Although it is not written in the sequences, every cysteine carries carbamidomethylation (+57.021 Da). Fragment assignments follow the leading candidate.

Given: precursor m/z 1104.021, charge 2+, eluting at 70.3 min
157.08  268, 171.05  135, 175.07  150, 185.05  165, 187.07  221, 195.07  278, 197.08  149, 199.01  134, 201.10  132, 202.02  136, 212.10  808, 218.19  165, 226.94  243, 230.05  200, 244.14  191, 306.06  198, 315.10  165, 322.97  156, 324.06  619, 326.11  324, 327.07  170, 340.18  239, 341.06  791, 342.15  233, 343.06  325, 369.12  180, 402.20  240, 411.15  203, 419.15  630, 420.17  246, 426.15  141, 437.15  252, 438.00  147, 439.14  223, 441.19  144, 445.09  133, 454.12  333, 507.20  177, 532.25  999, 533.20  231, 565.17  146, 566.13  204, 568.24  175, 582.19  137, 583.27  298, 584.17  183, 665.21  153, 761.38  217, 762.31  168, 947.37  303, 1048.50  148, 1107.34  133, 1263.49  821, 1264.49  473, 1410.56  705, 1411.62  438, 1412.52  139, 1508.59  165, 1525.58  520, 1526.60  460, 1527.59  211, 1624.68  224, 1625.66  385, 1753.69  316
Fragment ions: y1-H2O (157.08), y1 (175.07), b2-NH3 (195.07), b2 (212.10), b3-H2O (322.97), b3-NH3 (324.06), b3 (341.06), y3-NH3 (402.20), y3 (419.15), y3+i (420.17), a4 (426.15), b4-NH3 (437.15), b4 (454.12), y4 (532.25), y4+i (533.20), b5-H2O (565.17), b5-NH3 (566.13), b5 (583.27), b6-NH3 (665.21), y7 (761.38), y9 (947.37), y10 (1048.50), y13 (1263.49), y13+i (1264.49), y14 (1410.56), y14+i (1411.62), y15-NH3 (1508.59), y15 (1525.58), y15+i (1526.60), y16 (1624.68), y17 (1753.69)
Putative peptide: NPELQ[Deamidated]VDFGTGTGEGGDIPFR (90%); else NPELQVDFGTGTGEGGDIPFR with an M+1 precursor (10%)
The 1 Da shift has two readings: isotope or deamidation.
Modified residues: deamidation on Q5; Chemical formula: C96H143N25O35; Theoretical neutral mass: 2206.0178 Da; Share of listed intensity explained: 65%; Bonds covered: 13 of 20; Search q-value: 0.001; Neutral mass: 2206.027 Da; Order taken from the database: N1-P2, G9-G11, G13-E14, G15-D17, P19-F20

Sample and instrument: Proteolytic enzyme: trypsin. Peptides were fragmented with HCD. The fragment scans are low resolution (about ±0.5 m/z).